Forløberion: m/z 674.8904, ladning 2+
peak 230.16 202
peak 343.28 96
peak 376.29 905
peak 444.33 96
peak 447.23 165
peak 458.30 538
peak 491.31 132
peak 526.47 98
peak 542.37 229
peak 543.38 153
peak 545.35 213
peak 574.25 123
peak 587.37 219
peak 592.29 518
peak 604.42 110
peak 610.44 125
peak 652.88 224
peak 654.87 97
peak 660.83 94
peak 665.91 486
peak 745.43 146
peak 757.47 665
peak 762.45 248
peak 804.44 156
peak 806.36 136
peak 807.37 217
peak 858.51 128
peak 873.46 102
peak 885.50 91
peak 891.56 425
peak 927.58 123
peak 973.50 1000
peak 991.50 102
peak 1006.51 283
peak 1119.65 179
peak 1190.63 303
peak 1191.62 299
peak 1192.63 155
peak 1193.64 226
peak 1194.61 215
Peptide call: (+229.16)-LDESALDK(+229.16) (prob. 0.99)
Molecular formula: C53[13C]8H103N11[15N]2O20
Theoretical neutral mass: 1347.7651 Da
Explained intensity: 48%
Backbone bonds with an ion: 6 of 7
Precursor neutral mass: 1347.766 Da
Order not fixed by the main ion series: S4-A5
Peaks accounted for:
343.28: b(1)+
376.29: y(1)+
458.30: b(2)+
491.31: y(2)+
587.37: b(3)+
604.42: y(3)+
665.91: precursor-H2O++
745.43: b(5)+
762.45: y(5)+
858.51: b(6)+
873.46: y(6)-H2O+
891.56: y(6)+
973.50: b(7)+
1006.51: y(7)+

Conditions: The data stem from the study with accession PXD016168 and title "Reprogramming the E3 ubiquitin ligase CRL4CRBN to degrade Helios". The sample material stems from Homo sapiens. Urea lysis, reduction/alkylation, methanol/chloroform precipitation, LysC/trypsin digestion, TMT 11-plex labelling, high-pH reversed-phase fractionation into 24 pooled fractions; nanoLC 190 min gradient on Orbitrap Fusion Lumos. Experimental condition: run type: fraction series; strain: Jurkat; material: cells; health: T-cell acute lymphoblastic leukemia cell line; time: 4 hours; tmt channels: vehicle (DMSO) x3, ALV1 1 µM, ALV2 1 µM; fraction: 3. Digestion: trypsin. Instrument: Orbitrap Fusion Lumos; fragmentation: CID. Expect fragment mass errors of up to 0.5 m/z.